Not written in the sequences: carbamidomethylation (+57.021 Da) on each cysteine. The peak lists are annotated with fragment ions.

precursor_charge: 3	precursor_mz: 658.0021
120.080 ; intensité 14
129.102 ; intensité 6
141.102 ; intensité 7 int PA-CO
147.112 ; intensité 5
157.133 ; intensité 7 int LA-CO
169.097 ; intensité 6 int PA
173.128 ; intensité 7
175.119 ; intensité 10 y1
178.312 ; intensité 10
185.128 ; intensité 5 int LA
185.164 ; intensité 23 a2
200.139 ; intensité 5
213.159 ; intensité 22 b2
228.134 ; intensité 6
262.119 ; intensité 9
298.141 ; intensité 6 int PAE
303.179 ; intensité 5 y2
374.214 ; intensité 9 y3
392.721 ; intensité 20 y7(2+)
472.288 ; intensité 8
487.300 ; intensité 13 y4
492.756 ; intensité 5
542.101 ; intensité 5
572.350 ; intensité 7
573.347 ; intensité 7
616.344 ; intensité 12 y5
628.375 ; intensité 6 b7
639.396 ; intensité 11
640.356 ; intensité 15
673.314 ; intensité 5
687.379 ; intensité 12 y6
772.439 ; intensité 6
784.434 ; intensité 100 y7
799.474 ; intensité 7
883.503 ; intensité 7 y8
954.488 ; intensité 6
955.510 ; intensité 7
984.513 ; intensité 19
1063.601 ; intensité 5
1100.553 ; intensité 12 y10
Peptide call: VLVTGTGPM[+15.9949]GCVPAELAQR
Match confidence: high, 99%
Runners-up: n/a
Modified residues: oxidation on M9
Theoretical neutral mass: 1970.9918 Da
Explained intensity: 61%
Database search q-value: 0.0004
Measured neutral mass: 1970.984 Da
Stretches of unproven order: V1-L2, V3-G7, P8-M9, G10-C11

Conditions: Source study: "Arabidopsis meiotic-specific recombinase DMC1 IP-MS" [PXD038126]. Biological source: Arabidopsis thaliana. Conditions of this sample: treatment: anti-FLAG immunoprecipitation. Digestion protease: trypsin. Data were collected with HCD fragmentation on Orbitrap Fusion Lumos.